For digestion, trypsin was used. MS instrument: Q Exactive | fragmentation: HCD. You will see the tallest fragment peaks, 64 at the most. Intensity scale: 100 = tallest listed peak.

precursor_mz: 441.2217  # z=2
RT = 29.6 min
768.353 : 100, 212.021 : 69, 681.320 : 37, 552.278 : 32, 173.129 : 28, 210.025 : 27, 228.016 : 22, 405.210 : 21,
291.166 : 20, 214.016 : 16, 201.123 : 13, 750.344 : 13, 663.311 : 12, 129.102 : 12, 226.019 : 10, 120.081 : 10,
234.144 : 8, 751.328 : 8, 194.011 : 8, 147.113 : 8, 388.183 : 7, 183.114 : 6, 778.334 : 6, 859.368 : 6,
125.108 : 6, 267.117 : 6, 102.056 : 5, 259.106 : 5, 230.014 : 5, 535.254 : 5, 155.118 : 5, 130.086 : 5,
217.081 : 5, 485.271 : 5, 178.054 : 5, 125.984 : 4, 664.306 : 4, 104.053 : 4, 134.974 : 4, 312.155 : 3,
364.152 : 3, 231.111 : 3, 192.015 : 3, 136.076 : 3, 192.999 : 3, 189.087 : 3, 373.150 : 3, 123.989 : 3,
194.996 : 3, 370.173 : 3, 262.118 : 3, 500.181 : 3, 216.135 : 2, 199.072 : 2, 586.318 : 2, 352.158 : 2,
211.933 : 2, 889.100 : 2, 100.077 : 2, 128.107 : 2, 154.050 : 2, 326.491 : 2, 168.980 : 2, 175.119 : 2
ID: LSEFNGSK
Probability: 0.85
Other candidates: ISEFNGSK, probability 0.15
Modified residues: none | Elemental formula: C38H60N10O14 | Monoisotopic mass: 880.4290 Da | Error: -0.2 ppm | Cleavages seen: 7 of 7 | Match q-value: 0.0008 | Order taken from the database: none
Fragment annotation, taking the likeliest candidate: 102.056: imm(E), 120.081: imm(F), 129.102: y1-H2O, 130.086: y1-NH3, 147.113: y1, 173.129: a2, 183.114: b2-H2O, 189.087: int(SE-CO), 199.072: int(SE-H2O), 201.123: b2, 216.135: y2-H2O, 217.081: int(SE), 234.144: y2, 259.106: int(NGS), 262.118: int(FN), 291.166: y3, 312.155: b3-H2O, 364.152: int(SEF), 388.183: y4-NH3, 405.210: y4, 535.254: y5-NH3, 552.278: y5, 663.311: y6-H2O, 681.320: y6, 750.344: y7-H2O, 751.328: y7-NH3, 768.353: y7